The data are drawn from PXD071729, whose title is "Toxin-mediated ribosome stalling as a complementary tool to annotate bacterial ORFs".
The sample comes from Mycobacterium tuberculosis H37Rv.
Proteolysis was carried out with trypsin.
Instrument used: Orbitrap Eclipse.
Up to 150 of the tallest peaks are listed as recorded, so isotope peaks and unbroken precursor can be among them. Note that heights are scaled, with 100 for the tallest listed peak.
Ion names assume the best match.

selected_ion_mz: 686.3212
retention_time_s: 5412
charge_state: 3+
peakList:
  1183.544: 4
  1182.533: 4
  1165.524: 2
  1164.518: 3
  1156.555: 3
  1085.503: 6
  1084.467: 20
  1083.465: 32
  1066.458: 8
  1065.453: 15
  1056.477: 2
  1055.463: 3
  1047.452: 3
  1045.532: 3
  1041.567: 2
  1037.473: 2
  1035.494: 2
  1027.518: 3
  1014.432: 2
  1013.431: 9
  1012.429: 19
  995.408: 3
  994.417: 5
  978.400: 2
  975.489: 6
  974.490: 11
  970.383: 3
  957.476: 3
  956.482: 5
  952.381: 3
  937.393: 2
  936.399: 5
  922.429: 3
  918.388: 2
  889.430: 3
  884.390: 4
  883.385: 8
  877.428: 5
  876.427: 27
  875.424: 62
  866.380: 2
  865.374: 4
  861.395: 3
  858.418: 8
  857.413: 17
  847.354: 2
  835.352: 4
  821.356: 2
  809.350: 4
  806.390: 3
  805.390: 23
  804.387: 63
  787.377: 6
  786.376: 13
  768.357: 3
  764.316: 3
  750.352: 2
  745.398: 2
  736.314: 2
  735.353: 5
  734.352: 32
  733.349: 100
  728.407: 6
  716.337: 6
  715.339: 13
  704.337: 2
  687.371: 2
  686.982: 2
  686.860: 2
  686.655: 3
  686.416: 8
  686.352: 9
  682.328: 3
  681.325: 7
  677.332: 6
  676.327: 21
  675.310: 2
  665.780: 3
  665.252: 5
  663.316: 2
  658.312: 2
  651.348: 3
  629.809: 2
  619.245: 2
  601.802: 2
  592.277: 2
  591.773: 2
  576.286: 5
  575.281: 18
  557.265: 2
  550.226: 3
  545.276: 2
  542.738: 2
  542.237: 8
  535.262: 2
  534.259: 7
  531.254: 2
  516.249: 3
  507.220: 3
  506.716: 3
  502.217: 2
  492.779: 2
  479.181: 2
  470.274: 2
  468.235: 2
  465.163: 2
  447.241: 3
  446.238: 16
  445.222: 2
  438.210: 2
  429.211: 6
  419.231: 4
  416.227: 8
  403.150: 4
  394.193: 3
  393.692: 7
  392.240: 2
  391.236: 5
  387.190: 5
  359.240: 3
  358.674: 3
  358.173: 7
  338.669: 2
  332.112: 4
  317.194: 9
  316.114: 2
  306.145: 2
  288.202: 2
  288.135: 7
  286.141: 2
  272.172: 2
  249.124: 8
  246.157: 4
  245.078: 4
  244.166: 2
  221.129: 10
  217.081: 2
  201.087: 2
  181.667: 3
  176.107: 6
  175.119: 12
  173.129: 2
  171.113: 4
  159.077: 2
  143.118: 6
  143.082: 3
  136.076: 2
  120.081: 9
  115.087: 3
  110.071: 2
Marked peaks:
733.35  y7
804.39  y8
875.42  y9
1083.47  b10
734.35  y7 M+1
876.43  y9 M+1
805.39  y8 M+1
676.33  y6
1084.47  b10 M+1
1012.43  b9
575.28  y5
857.41  y9-H2O
446.24  y4
1065.45  b10-H2O
715.34  y7-H2O
786.38  y8-H2O
175.12  y1
974.49  y10
221.13  a2
317.19  y3
120.08  imm F
1013.43  b9 M+1
883.39  b8
858.42  y9-H2O M+1
1066.46  b10-H2O M+1
249.12  b2
393.69  y8-H2O++
288.14  b3-H2O
358.17  y7-H2O++
534.26  b5
681.33  b6
787.38  y8-H2O M+1
429.21  y4-NH3
975.49  y10 M+1
677.33  y6 M+1
716.34  y7-H2O M+1
143.12  int GI-CO
576.29  y5 M+1
735.35  y7 M+2
391.24  a4
956.48  y10-H2O
387.19  int TGID
877.43  y9 M+2
994.42  b9-H2O
245.08  int DE
171.11  int GI
1182.53  b11
419.23  b4
865.37  b8-H2O
403.15  int SDEA
884.39  b8 M+1
246.16  y2
1183.54  b11 M+1
332.11  int SDE
358.67  y7-H2O++ M+1
115.09  int AA-CO
1045.53  y11
682.33  b6 M+1
806.39  y8 M+2
1055.46  a10
1164.52  b11-H2O
447.24  y4 M+1
1156.56  y12-H2O
1027.52  y11-H2O
516.25  b5-H2O
143.08  int AA
768.36  b7
394.19  y8-H2O++ M+1
286.14  int GID
392.24  a4 M+1
1165.52  b11-H2O M+1
1014.43  b9 M+2
663.32  b6-H2O
316.11  int DEA
750.35  b7-H2O
866.38  b8-H2O M+1
658.31  y6-H2O
159.08  int TG
338.67  y6++
557.27  y5-H2O
217.08  int DE-CO
535.26  b5 M+1
306.15  b3
465.16  int DFSD
479.18  int FSDE
201.09  int EA
Suggested sequence: FTGIDFSDEAVAAGTEEAAR
Assignment confidence: 0.99
Calculated monoisotopic mass: 2055.9385 Da
Explained intensity: 81%
Backbone bonds with an ion: 18 of 19
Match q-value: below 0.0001
Protein's organism: Mycobacterium tuberculosis
Measured neutral mass: 2055.942 Da